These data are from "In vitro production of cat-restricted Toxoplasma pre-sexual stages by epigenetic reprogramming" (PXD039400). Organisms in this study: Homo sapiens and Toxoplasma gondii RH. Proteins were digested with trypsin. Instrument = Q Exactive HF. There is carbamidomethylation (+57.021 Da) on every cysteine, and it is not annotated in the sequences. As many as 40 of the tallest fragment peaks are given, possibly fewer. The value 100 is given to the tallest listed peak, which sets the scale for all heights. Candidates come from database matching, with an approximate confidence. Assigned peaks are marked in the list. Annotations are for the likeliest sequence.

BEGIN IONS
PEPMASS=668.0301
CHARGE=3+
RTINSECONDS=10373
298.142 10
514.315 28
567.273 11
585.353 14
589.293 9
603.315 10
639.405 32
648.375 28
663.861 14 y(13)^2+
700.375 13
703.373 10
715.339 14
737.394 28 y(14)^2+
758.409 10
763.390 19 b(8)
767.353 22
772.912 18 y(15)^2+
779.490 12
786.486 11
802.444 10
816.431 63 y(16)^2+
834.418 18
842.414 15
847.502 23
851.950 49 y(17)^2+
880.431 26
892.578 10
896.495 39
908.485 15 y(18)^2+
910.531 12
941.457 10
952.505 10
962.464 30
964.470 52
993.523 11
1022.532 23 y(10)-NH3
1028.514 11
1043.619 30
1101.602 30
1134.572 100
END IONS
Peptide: VSLASAFSSLPSGRPGAELR
Confidence: very likely, 90%
Monoisotopic mass: 2001.0643 Da
Bonds covered: 7 of 19
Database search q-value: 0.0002
Protein: Putative SWI2/SNF2 Brahma (BN1205_029060, V4ZHI4)
Protein's organism: Toxoplasma gondii